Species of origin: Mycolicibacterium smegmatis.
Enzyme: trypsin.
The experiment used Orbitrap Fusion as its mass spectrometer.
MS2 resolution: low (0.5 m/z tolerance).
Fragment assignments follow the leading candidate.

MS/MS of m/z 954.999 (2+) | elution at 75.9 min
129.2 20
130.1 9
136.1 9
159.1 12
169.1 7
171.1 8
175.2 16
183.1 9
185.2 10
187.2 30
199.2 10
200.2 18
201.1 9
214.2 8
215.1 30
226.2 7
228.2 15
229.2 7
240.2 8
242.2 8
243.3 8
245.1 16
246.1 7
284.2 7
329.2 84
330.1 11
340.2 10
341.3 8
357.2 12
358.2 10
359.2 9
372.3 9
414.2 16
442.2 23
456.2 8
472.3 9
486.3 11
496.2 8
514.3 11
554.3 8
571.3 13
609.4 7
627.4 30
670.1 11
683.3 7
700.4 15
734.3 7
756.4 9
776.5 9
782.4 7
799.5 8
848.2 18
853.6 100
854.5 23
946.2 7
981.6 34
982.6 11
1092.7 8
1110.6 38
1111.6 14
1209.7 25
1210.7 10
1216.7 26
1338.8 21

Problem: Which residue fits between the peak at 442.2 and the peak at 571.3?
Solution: They sit 129.1 apart, and that matches glutamate (E) (residue mass 129.0).

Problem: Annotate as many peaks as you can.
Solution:
245.1	y2
358.2	y3
514.3	y4
627.4	y5
756.4	y6
853.6	y7
981.6	y8
1110.6	y9
1209.7	y10
1338.8	y11
670.1	y11++
734.3	y12++
848.2	y14++
215.1	b2
329.2	b3
442.2	b4
571.3	b5
700.4	b6
799.5	b7
776.5	b13++
340.2	y3-H2O
496.2	y4-H2O
609.4	y5-H2O
1092.7	y9-H2O
554.3	b5-NH3
683.3	b6-NH3
782.4	b7-NH3
187.2	a2
414.2	a4
946.2	p-H2O++
854.5	y7 M+1
982.6	y8 M+1
1111.6	y9 M+1
1210.7	y10 M+1

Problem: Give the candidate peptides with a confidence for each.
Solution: DVNIEEVEKPELRLPE
Confidence in the match: very strong, 99%

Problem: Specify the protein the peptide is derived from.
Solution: DUF2469 family protein (MSMEI_2382, I7FBG0), residues 86 to 101.

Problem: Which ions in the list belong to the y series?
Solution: y2, y3, y4, y5, y6, y7, y8, y9, y10, y11, y12 and y14.

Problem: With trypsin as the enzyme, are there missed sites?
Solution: n = 1; after R13.

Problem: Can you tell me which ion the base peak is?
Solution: The peak at m/z 853.6 is y7: the last 7 residues (PELRLPE), charge 1+.